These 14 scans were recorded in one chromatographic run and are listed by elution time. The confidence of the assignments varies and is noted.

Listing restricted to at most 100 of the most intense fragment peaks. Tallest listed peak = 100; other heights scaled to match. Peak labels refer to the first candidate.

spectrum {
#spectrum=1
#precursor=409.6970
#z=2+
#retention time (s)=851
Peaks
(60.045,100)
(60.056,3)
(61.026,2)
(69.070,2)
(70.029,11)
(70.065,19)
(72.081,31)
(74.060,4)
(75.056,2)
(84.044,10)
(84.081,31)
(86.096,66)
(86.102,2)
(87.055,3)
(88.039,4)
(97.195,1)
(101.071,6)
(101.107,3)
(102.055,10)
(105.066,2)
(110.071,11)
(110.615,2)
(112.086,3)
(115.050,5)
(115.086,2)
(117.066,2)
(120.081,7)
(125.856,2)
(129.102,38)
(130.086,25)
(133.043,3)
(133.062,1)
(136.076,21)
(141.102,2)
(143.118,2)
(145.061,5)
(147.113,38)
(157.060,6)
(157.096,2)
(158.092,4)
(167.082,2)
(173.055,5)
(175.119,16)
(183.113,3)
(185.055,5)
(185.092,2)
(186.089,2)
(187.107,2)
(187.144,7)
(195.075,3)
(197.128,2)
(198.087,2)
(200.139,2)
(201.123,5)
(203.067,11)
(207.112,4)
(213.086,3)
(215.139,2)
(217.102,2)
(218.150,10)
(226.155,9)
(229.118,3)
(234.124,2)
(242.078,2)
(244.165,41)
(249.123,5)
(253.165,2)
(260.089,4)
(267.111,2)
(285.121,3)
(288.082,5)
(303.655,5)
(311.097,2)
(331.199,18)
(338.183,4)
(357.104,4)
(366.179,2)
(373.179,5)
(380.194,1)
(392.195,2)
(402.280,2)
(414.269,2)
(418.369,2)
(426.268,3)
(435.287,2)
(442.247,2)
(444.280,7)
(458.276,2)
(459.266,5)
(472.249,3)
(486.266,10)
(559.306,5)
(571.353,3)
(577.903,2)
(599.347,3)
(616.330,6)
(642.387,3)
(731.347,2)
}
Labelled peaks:
147.11 → y1 +K
244.17 → y2 +P
331.20 → y3 +S
444.28 → y4 +L
559.31 → y5 +D
616.33 → y6 +G
731.35 → y7 +N[Deamidated]
366.18 → y7²⁺
203.07 → b2 +SN[Deamidated]
260.09 → b3 +G
129.10 → y1-H2O
130.09 → y1-NH3
226.16 → y2-H2O
426.27 → y4-H2O
185.06 → b2-H2O
242.08 → b3-H2O
357.10 → b4-H2O
60.05 → a1
145.06 → internal N[Deamidated]G-CO
157.10 → internal SP-CO
167.08 → internal SP-H2O
173.06 → internal N[Deamidated]G
183.11 → internal LS-H2O
185.09 → internal SP
201.12 → internal LS
229.12 → internal DL
288.08 → internal N[Deamidated]GD
70.07 → imm. P
84.08 → imm. K-NH3
86.10 → imm. L/I
88.04 → imm. D
101.11 → imm. K
Leading candidate: SN[Deamidated]GDLSPK - very high
Chemical formula: C33H55N9O15 | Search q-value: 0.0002

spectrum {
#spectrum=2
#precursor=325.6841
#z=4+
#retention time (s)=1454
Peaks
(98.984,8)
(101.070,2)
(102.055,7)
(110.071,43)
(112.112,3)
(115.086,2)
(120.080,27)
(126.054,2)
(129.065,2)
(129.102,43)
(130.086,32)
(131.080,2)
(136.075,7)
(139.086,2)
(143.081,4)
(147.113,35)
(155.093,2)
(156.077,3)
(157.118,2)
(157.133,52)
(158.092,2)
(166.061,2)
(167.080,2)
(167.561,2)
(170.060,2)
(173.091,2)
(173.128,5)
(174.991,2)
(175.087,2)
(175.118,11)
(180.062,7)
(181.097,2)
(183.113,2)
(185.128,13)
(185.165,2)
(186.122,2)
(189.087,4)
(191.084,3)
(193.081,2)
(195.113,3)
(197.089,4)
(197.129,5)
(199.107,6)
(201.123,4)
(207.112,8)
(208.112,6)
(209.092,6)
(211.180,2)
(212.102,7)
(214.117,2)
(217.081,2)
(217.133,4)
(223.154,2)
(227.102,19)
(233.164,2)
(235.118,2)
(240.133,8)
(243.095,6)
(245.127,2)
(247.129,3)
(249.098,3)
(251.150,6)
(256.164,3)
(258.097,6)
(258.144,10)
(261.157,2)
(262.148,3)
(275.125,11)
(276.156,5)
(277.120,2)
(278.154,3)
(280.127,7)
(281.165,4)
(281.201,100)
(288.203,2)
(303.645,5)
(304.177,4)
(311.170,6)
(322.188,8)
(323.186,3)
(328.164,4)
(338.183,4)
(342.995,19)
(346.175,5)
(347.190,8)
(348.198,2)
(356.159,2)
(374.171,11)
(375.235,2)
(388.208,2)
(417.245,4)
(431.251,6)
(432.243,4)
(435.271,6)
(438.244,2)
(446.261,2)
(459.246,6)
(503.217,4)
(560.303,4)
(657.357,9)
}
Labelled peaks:
147.11 → y1 +K
276.16 → y2 +E
347.19 → y3 +A
446.26 → y4 +V
560.30 → y5 +N
657.36 → y6 +P
185.13 → b2 +AI
256.16 → b3 +A
322.19 → b6²⁺ +IHH
129.10 → y1-H2O
130.09 → y1-NH3
258.14 → y2-H2O
157.13 → a2
311.17 → internal PNV
388.21 → internal IHH
435.27 → internal IAIH
459.25 → internal AIHH
102.06 → imm. E
110.07 → imm. H
Leading candidate: AIAIHHPNVAEK - very high
Chemical formula: C58H94N18O16 | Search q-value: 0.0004 | Peptide ends: one end was not made by the enzyme

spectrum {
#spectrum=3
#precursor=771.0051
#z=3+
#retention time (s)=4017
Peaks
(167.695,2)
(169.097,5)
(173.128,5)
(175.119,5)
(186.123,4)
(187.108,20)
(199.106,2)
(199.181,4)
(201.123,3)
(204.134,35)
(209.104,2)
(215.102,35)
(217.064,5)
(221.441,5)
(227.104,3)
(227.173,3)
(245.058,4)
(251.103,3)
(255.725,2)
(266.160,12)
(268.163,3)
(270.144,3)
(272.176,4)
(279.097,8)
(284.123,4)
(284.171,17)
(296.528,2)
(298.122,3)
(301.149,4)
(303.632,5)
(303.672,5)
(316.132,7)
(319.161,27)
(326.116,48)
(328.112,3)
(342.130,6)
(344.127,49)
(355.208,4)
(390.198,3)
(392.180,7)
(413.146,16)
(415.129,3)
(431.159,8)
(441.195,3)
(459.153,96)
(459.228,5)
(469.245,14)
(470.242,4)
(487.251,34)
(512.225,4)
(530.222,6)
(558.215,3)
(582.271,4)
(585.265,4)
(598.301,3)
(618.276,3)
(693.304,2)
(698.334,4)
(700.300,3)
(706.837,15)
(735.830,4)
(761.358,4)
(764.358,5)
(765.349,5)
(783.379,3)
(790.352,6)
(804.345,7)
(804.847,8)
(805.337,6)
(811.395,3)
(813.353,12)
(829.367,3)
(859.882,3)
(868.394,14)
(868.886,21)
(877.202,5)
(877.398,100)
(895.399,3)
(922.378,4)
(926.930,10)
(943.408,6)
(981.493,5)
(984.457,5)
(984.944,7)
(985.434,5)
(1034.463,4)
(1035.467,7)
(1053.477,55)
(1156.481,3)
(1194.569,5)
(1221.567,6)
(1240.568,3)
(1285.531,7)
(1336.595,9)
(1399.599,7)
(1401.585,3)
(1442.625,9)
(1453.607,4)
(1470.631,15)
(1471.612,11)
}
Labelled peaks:
284.17 → y2 +HK
355.21 → y3 +A
469.25 → y4 +N
598.30 → y5 +E
783.38 → y7 +AN
943.41 → y8 +C[Carbamidomethyl]
706.84 → y12²⁺
764.36 → y13²⁺ +D
877.40 → y15²⁺ +PE
926.93 → y16²⁺ +V
984.46 → y17²⁺ +D
245.06 → b2 +C[Pyro-carbamidomethyl]T
344.13 → b3 +V
459.15 → b4 +D
558.22 → b5 +V
266.16 → y2-H2O
868.39 → y15-H2O²⁺
868.89 → y15-NH3²⁺
326.12 → b3-H2O
217.06 → a2
316.13 → a3
431.16 → a4
173.13 → internal TV-CO
187.11 → internal VD-CO
199.11 → internal PE-CO
201.12 → internal TV
209.10 → internal AH
215.10 → internal VD
227.10 → internal PE
342.13 → internal PED
441.20 → internal DVPE
Leading candidate: C[Pyro-carbamidomethyl]TVDVPEDLREAC[Carbamidomethyl]ANENAHK - moderate

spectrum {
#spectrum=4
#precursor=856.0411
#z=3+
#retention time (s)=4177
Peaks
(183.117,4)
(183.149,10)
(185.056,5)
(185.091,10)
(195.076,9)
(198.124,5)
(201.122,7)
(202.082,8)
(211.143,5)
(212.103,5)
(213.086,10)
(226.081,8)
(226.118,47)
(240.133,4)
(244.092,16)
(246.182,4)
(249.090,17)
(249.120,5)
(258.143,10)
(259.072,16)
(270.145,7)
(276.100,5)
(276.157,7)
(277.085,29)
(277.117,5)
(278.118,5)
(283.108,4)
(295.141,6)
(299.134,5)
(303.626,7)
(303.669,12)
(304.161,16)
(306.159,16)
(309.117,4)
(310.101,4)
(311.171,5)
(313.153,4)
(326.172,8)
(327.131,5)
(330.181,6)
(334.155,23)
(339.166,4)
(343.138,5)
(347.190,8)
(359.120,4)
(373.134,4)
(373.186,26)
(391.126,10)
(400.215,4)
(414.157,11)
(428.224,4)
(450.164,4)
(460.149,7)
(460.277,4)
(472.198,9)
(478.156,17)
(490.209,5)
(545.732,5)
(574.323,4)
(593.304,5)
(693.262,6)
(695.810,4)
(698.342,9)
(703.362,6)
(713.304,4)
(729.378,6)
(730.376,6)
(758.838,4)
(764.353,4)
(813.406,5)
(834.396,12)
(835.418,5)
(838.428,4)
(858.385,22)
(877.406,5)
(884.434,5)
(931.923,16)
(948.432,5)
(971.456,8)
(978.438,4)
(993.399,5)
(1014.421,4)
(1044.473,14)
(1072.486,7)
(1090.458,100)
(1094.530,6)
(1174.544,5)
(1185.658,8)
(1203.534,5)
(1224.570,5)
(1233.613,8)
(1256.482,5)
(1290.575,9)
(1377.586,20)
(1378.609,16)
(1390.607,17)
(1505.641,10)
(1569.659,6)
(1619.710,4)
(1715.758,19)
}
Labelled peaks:
276.16 → y2 +EK
347.19 → y3 +A
460.28 → y4 +L
574.32 → y5 +N
703.36 → y6 +E
834.40 → y7 +M
971.46 → y8 +H
1390.61 → y12
695.81 → y12²⁺
1505.64 → y13 +D
1715.76 → y15 +PI
858.39 → y15²⁺
931.92 → y16²⁺ +F
1044.47 → y18²⁺ +PQ
277.09 → b2 +M[Oxidation]E
391.13 → b3 +N
478.16 → b4 +S
258.14 → y2-H2O
213.09 → b2-CH4SO
259.07 → b2-H2O
327.13 → b3-CH4SO
460.15 → b4-H2O
249.09 → a2
450.16 → a4
299.13 → internal NSP
326.17 → internal PID
373.19 → internal PQF
Leading candidate: M[Oxidation]ENSPQFPIDGC[Carbamidomethyl]TTHMENLAEK isolated at M+1 - very high
Chemical formula: C106H165N29O39S3 | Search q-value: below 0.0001

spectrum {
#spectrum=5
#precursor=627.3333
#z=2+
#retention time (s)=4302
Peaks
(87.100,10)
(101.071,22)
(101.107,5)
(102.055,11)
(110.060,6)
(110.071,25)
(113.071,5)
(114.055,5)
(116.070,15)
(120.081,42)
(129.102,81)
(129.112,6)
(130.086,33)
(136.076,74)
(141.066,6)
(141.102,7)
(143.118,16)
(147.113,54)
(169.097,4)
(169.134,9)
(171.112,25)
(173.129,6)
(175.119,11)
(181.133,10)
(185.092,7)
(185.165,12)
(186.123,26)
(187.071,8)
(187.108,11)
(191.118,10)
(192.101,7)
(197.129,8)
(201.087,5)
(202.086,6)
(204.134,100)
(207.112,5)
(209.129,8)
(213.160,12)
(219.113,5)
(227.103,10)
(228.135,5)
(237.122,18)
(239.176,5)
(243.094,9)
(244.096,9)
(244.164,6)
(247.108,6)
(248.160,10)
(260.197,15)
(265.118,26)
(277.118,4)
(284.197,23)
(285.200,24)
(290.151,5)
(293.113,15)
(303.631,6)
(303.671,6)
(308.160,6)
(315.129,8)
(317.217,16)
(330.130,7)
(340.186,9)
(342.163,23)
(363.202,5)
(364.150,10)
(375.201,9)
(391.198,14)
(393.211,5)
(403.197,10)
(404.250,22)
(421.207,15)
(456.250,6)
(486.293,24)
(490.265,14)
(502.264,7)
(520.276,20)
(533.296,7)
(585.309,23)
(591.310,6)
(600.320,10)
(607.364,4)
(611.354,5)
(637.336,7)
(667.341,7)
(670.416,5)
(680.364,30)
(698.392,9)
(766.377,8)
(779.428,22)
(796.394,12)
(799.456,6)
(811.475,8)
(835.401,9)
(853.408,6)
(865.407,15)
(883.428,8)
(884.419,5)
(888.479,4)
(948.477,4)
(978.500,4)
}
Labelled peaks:
147.11 → y1 +K
204.13 → y2 +G
317.22 → y3 +L
680.36 → y6 +EAY
502.26 → b4
129.10 → y1-H2O
130.09 → y1-NH3
186.12 → y2-H2O
187.11 → y2-NH3
364.15 → internal EAY
101.11 → imm. K
102.06 → imm. E
136.08 → imm. Y
Leading candidate: MKEIAEAYLGK isolated at M+1 - low; alternatively ADQLDHLNVTK - very low
The fragments do not clearly separate these candidates.

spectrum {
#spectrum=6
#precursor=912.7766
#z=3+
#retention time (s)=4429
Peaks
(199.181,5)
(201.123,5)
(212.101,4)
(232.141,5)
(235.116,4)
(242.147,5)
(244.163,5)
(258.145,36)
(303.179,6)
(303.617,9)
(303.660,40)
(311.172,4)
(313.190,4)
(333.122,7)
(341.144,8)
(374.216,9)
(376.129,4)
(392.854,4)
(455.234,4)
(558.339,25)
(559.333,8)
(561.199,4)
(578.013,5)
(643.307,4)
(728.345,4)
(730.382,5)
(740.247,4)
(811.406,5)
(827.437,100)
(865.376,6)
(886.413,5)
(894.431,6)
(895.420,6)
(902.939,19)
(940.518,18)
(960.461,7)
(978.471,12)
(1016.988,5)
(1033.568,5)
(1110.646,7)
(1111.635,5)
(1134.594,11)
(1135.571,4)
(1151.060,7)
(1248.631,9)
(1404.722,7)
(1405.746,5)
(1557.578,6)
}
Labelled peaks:
232.14 → y2 +GR
303.18 → y3 +A
374.22 → y4 +A
558.34 → y6 +AL
730.38 → y8 +GD
827.44 → y9 +P
940.52 → y10 +L
1134.59 → y12 +GH
1248.63 → y13 +N
1404.72 → y15 +GV
902.94 → y19²⁺
1016.99 → y21²⁺ +NN
258.15 → b3 +SGL
894.43 → y19-NH3²⁺
212.10 → internal NP
333.12 → internal GQM[Oxidation]
341.14 → internal PGDA
376.13 → internal M[Oxidation]NN
Leading candidate: SGLLGQM[Oxidation]NNPSTN[Deamidated]GVNGHLPGDALAAGR isolated at M+1 - high
Chemical formula: C112H183N37O41S

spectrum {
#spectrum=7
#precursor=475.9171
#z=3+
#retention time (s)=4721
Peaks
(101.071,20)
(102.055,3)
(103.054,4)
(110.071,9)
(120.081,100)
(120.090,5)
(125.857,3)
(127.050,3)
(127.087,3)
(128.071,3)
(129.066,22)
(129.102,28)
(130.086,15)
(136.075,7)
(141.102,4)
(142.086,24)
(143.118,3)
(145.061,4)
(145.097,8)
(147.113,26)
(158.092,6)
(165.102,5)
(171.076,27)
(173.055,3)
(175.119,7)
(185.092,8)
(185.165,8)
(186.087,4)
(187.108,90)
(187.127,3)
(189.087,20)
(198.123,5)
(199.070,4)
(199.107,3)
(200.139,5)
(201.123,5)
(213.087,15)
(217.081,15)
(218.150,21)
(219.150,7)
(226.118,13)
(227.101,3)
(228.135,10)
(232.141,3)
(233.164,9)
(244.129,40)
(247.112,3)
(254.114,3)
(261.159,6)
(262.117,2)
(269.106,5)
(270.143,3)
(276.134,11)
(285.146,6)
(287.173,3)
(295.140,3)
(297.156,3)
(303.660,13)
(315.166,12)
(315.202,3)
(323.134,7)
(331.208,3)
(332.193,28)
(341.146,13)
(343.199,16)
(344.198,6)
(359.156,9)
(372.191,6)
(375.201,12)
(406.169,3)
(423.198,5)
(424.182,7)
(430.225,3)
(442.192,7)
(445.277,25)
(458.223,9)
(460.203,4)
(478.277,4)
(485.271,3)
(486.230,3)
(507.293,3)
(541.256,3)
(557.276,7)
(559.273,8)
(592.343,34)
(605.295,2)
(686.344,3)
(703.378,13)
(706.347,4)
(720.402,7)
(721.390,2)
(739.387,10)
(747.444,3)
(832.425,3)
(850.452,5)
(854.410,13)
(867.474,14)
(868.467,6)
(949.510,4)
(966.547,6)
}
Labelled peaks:
147.11 → y1 +K
218.15 → y2 +A
332.19 → y3 +N
445.28 → y4 +L
592.34 → y5 +F
720.40 → y6 +Q
867.47 → y7 +F
966.55 → y8 +V
217.08 → b2 +TD
460.20 → b4 +GK[Carboxymethyl]
559.27 → b5 +V
706.35 → b6 +F
129.10 → y1-H2O
130.09 → y1-NH3
200.14 → y2-H2O
201.12 → y2-NH3
315.17 → y3-NH3
703.38 → y6-NH3
850.45 → y7-NH3
949.51 → y8-NH3
199.07 → b2-H2O
442.19 → b4-H2O
541.26 → b5-H2O
189.09 → a2
343.20 → internal GK[Carboxymethyl]V
359.16 → internal DGK[Carboxymethyl]
375.20 → internal VFQ
458.22 → internal DGK[Carboxymethyl]V
101.07 → imm. Q
120.08 → imm. F
Leading candidate: TDGK[Carboxymethyl]VFQFLNAK - moderate

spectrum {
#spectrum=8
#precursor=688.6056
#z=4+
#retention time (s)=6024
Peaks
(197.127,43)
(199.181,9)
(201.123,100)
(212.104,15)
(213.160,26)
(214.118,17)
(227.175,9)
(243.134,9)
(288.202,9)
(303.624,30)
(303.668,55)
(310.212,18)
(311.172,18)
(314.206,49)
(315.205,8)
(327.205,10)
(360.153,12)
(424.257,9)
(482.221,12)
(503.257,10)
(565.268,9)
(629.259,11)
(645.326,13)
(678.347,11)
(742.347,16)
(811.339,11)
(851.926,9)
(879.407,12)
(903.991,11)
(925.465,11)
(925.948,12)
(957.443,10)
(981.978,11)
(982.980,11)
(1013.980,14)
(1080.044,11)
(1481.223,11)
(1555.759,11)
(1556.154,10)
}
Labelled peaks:
482.22 → y4
629.26 → y5 +M[Oxidation]
742.35 → y6 +L
879.41 → y7 +H
957.44 → y15²⁺
1013.98 → y16²⁺ +L
201.12 → b2 +SL
314.21 → b3 +L
678.35 → y6-CH4SO
310.21 → internal PVL
311.17 → internal VNP
424.26 → internal LVNP
Leading candidate: SLLVNPVLFPNREDYIHLM[Oxidation]GYDK isolated at M+2 - high
Chemical formula: C126H193N31O36S | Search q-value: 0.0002

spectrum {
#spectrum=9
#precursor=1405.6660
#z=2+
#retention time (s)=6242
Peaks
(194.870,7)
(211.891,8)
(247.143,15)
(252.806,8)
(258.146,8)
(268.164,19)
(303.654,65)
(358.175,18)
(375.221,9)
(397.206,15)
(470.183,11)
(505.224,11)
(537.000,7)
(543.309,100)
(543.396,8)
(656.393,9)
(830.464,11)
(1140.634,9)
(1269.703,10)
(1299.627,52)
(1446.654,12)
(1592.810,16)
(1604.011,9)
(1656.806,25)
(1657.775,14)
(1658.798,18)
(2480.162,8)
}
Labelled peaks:
375.22 → y3 +VEK
543.31 → y5 +PA
656.39 → y6 +L
830.46 → y8 +SS
1299.63 → y12
1446.65 → y13 +M[Oxidation]
1656.81 → y15 +PL
247.14 → b2 +VF
258.15 → y2-H2O
1592.81 → y15-CH4SO
268.16 → internal PAV
358.18 → internal PLM[Oxidation]
397.21 → internal PAVE
470.18 → internal PNEE
505.22 → internal FLED
Leading candidate: VFLEDTGQDFPLM[Oxidation]PNEESSLPAVEK isolated at M+2 - high
Chemical formula: C124H190N28O44S | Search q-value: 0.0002

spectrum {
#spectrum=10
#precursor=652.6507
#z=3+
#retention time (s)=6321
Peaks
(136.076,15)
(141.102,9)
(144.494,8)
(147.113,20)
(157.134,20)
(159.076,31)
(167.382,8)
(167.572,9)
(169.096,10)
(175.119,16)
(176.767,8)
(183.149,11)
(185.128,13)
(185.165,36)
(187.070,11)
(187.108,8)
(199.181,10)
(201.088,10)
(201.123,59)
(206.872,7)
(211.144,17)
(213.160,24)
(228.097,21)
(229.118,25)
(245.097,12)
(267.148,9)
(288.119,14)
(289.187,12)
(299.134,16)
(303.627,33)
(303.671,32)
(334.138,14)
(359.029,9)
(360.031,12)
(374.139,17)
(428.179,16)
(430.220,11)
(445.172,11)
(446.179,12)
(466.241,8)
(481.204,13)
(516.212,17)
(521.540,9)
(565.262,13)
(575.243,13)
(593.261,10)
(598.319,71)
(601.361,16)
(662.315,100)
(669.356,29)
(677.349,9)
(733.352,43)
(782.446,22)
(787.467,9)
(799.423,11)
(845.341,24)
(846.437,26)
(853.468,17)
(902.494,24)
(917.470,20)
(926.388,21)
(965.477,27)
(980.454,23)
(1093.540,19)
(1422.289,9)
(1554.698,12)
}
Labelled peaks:
147.11 → y1 +K
289.19 → y3 +AA
565.26 → y5 +M[Oxidation]E
662.32 → y6 +P
733.35 → y7 +A
846.44 → y8 +L
917.47 → y9 +A
159.08 → b2 +SA
593.26 → b6
926.39 → b9 +FAD
201.12 → y2-NH3
598.32 → y6-CH4SO
669.36 → y7-CH4SO
228.10 → b3-H2O
299.13 → b4-H2O
428.18 → b5-H2O
575.24 → b6-H2O
288.12 → internal SAE
334.14 → internal FAD
374.14 → internal PM[Oxidation]E
445.17 → internal APM[Oxidation]E
516.21 → internal PM[Oxidation]EAA
Leading candidate: SASAEFFADIALAPM[Oxidation]EAAK - very high
Chemical formula: C87H134N20O29S | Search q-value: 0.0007 | Peptide ends: one end was not made by the enzyme

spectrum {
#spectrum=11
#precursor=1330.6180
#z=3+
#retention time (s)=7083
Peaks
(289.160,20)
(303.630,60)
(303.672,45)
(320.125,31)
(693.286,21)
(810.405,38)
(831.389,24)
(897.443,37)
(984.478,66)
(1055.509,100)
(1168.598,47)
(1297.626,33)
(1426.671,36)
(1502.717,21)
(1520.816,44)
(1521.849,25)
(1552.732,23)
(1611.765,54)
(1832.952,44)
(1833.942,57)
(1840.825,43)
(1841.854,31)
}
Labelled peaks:
289.16 → y2 +NR
810.41 → y7
897.44 → y8 +S
984.48 → y9 +S
1055.51 → y10 +A
1168.60 → y11 +I
1297.63 → y12 +E
1426.67 → y13 +E
1611.77 → y15 +GQ
320.13 → b3 +GFD
1840.83 → b32-H2O²⁺
Leading candidate: GFDFQWPQPDKPM[Oxidation]FFYVTQGQEEIASSGTSYLNR isolated at M+3 - moderate

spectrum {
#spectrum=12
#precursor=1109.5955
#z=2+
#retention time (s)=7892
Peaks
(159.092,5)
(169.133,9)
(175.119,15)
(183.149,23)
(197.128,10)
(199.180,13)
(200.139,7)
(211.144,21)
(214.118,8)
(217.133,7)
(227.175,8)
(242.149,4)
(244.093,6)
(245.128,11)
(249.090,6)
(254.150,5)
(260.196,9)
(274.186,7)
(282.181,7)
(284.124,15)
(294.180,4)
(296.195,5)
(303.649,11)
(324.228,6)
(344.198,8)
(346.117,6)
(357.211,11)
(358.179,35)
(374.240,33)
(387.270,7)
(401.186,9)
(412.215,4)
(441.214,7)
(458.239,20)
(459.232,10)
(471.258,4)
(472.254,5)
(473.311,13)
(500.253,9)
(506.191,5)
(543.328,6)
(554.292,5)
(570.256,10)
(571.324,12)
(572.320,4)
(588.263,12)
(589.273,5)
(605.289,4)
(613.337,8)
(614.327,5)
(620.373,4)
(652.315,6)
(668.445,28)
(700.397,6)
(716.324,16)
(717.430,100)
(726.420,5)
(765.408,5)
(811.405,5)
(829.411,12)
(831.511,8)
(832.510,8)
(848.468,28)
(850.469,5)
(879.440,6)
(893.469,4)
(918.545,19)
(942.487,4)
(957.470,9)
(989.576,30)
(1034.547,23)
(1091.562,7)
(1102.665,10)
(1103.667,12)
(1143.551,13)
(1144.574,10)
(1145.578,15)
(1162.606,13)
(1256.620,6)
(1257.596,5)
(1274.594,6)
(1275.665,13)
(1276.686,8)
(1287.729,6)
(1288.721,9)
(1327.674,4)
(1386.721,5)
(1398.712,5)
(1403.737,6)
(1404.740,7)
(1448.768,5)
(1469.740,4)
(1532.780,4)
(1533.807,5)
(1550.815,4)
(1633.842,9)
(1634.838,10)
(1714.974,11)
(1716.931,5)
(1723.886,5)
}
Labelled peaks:
260.20 → y2 +IK
374.24 → y3 +N
473.31 → y4 +V
620.37 → y5 +F
717.43 → y6 +P
848.47 → y7 +M
1034.55 → y8 +W
1162.61 → y9 +Q
1403.74 → y11 +QL
1532.78 → y12 +E
1633.84 → y13 +T
227.18 → b2 +LL
324.23 → b3 +P
942.49 → b8
357.21 → y3-NH3
700.40 → y6-NH3
1145.58 → y9-NH3
1386.72 → y11-NH3
1533.81 → b13-CH4SO
199.18 → a2
344.20 → internal PFV
358.18 → internal PLM[Oxidation]
458.24 → internal PFVN
506.19 → internal M[Oxidation]TEQ
571.32 → internal PFVNI
716.32 → internal PLM[Oxidation]TEQ
159.09 → imm. W
1404.74 → y11+i
1634.84 → y13+i
Leading candidate: LLPLM[Oxidation]TEQLQWMPFVNIK isolated at M+1 - very high
Chemical formula: C104H165N23O26S2 | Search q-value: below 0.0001

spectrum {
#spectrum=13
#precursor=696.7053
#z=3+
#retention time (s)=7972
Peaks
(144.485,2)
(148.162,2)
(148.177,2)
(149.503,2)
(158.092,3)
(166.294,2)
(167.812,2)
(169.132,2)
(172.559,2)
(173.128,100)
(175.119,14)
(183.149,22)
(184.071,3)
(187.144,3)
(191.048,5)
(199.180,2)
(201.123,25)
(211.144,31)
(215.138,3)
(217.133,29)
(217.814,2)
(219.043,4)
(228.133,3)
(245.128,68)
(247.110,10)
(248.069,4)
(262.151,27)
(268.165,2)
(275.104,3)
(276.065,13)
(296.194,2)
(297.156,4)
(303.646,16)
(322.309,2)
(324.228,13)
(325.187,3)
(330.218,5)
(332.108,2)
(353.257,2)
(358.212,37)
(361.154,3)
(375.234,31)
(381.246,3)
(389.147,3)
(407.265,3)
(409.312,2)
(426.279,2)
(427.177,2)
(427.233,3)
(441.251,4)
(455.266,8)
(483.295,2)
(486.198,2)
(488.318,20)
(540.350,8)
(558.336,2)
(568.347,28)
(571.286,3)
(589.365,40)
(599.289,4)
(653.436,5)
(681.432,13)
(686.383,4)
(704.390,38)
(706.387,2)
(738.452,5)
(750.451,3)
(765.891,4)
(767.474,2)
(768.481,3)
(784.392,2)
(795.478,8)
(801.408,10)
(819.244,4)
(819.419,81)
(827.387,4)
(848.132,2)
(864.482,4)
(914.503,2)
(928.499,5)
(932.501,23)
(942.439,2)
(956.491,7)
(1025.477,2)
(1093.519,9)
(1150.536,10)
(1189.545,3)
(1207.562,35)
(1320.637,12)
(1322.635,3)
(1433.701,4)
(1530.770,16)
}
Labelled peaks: -
Leading candidate: no reliable match

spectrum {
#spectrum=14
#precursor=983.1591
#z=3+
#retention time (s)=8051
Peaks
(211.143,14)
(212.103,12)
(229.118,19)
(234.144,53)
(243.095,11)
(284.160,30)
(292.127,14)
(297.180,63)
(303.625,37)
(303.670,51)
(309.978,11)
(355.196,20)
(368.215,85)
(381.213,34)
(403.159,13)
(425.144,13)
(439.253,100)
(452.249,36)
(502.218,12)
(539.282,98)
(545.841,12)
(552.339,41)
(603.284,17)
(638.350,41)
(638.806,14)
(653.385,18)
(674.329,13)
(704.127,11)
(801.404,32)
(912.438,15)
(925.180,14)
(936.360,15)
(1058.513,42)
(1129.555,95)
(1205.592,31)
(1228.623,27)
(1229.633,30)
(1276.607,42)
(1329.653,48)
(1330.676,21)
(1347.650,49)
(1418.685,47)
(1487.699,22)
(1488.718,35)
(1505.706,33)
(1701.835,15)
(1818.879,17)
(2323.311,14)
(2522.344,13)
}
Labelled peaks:
1228.62 → y11
229.12 → b2 +EV
1276.61 → b11
638.81 → b11²⁺
1347.65 → b12 +A
674.33 → b12²⁺
1129.56 → b10-H2O
1329.65 → b12-H2O
1229.63 → y11+i
Leading candidate: EVFQTASERVEAEGLAALHSLTAC[Carbamidomethyl]LSR isolated at M+2 - low

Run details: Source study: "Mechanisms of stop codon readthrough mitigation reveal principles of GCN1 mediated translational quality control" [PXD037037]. Organisms in this study: Caenorhabditis elegans and Homo sapiens. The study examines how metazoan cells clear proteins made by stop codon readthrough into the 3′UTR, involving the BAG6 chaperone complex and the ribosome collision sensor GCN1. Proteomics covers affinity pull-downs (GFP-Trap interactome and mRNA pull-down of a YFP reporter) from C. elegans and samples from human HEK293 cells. Proteins were proteolysed with trypsin. Tandem mass spectra were obtained on Q Exactive HF by means of HCD fragmentation.